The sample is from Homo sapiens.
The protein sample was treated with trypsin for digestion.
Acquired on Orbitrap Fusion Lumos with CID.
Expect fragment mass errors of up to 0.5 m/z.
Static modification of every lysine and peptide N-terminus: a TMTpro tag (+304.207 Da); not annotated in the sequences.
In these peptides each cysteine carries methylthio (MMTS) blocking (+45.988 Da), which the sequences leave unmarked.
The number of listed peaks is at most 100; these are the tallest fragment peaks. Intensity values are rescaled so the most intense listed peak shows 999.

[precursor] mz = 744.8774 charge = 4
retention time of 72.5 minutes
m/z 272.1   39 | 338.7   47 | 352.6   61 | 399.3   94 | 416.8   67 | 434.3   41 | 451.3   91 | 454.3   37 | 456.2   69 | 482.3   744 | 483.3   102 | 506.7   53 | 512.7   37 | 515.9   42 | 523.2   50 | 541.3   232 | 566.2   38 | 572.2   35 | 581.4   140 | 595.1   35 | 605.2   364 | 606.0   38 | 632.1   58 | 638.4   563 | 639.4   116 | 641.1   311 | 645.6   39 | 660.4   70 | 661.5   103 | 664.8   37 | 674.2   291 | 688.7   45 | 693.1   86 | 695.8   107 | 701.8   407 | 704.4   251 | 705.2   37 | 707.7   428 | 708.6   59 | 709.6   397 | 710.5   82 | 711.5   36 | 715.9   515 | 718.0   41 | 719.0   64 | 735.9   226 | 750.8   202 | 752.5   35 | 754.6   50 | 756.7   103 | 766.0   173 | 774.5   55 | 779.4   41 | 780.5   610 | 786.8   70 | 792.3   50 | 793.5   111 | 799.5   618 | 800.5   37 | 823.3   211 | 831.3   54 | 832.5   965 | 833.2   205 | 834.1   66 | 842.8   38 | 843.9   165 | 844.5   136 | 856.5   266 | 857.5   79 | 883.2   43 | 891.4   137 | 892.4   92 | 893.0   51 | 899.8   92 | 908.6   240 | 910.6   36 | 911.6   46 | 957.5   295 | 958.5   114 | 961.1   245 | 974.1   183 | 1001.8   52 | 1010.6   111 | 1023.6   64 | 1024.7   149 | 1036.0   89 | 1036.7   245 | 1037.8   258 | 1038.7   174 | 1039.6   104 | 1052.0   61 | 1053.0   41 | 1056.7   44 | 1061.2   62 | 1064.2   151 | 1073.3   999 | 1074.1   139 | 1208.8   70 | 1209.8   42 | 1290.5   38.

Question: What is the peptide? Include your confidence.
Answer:
* CSYQPTMEGVHTVHVTFAGVPIPR [firm, 99%]

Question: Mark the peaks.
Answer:
1073.3 → y20++
832.5 → b4 or b20+++
482.3 → y4
799.5 → b19+++
780.5 → b18+++
638.4 → y6
715.9 → y20+++
707.7 → b16+++
709.6 → y7
641.1 → b14+++
957.5 → y9
856.5 → y8
704.4 → b3
961.1 → b14++
908.6 → y17++
541.3 → b2
974.1 → y18++
766.0 → y14++
843.9 → y16++
1064.2 → y20-H2O++
1024.7 → y19++
581.4 → y5
639.4 → y6 iso1
958.5 → y9 iso1
1010.6 → b15++
483.3 → y4 iso1
710.5 → y7 iso1
857.5 → y8 iso1
1061.2 → b16++
1056.7 → y10
272.1 → y2
1290.5 → b8
705.2 → b3 iso1
454.3 → b1

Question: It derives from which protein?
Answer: Filamin-A (FLNA, P21333), residues 444 to 467.

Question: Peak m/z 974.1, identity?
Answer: Ion y18++ is the peak at m/z 974.1: the last 18 residues (MEGVHTVHVTFAGVPIPR), charge 2+.

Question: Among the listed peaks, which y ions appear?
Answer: y2, y4, y5, y6, y7, y8, y9, y10, y14, y16, y17, y18, y19 and y20.

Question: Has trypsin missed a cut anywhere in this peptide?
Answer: It has none.